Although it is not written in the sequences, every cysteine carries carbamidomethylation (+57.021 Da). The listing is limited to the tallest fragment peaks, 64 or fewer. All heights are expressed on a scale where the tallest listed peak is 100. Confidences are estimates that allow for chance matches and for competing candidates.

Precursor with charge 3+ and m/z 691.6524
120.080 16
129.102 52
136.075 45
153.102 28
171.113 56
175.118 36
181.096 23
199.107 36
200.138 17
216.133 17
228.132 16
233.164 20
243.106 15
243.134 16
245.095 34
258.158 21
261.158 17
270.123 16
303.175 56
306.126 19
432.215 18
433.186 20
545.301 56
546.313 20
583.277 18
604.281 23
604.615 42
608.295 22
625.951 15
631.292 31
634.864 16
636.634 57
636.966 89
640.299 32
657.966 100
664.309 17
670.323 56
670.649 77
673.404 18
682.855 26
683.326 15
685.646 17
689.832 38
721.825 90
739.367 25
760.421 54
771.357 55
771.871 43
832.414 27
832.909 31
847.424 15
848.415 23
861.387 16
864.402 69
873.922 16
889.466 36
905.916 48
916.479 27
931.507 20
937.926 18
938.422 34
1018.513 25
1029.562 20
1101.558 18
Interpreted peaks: y1 +R 175.118, y2 +Q 303.175, y3 +E 432.215, y4 +L 545.301, y5 +K 673.404, y6 +S 760.421, y7 +E 889.466, y8 +E 1018.513, y9(2+) +M[Oxidation] 583.277, y10(2+) +N 640.299, y11(2+) +Y 721.825, y12(2+) +V 771.357, y13(2+) +W 864.402, y14(2+) +M[Oxidation] 937.926, y15(3+) +P 657.966, b2 +TP 199.107, b5 +M[Oxidation]WV 631.292, y10-64(2+) 608.295, y11-64(2+) 689.832, y12-64(2+) 739.367, y14-64(2+) 905.916, b2-18 181.096, a2 171.113, p-18(3+) 685.646, M[Oxidation]WV internal 433.186, imm(Y) 136.075, y14(2+) iso1 938.422
What it could be: {"TPM[Oxidation]WVYNM[Oxidation]EESKLEQR": "99%"}
Chemical formula: C89H137N23O30S2; Calculated monoisotopic mass: 2071.9343 Da; Precursor error: +0.5 ppm; Matched intensity: 52%; Bonds covered: 15 of 15; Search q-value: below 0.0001; Observed mass: 2071.935 Da

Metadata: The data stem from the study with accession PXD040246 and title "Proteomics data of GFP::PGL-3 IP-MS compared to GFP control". Origin (species): Caenorhabditis elegans. Experimental condition: material: embryos; treatment: heat stress (26 °C); extract: GFP-Trap immunoprecipitation. Peptides were produced with trypsin as the protease. Instrument: Orbitrap Exploris 480; fragmentation: HCD.